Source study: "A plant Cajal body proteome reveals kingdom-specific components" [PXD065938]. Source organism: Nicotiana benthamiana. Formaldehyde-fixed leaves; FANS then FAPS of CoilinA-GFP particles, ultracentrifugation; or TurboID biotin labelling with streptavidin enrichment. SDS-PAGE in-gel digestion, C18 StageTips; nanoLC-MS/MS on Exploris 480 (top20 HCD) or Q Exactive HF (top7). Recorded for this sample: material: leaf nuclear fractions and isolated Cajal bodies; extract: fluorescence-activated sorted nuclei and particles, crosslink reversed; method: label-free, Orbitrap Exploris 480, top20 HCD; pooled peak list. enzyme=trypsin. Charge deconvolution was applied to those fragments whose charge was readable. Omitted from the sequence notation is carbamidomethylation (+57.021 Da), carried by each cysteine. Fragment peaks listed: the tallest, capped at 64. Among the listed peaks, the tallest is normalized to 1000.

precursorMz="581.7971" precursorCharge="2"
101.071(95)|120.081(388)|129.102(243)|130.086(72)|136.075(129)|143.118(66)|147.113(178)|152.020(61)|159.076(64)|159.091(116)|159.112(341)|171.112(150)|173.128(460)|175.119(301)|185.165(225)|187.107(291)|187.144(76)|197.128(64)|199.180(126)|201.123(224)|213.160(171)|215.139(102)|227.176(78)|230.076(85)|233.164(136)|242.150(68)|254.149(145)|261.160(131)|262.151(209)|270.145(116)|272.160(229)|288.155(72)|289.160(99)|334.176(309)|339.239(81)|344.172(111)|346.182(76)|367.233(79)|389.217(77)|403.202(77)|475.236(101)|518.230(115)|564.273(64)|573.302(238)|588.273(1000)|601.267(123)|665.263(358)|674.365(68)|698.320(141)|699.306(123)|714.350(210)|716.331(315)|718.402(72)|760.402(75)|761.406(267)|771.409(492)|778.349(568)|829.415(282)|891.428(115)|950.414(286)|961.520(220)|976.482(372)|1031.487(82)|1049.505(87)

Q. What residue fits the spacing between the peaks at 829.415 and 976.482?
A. The match is phenylalanine (F): gap 147.067, residue mass 147.068.

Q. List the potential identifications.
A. {"SVFLQPNDSR": 0.99}

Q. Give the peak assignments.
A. immonium Q 101.071; immonium F 120.081; a2 159.112; y1 175.119; b2 187.107; y2 262.151; b3 334.176; FLQ internal 389.217; y5 588.273; y6-H2O 698.320; y6-NH3 699.306; y6 716.331; y7 829.415; y8 976.482

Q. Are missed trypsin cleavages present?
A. There are none.

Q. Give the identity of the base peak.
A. The peak at m/z 588.273 is assigned to y5, which represents the last 5 residues (PNDSR), charge 1+.

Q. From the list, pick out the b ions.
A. b2 and b3.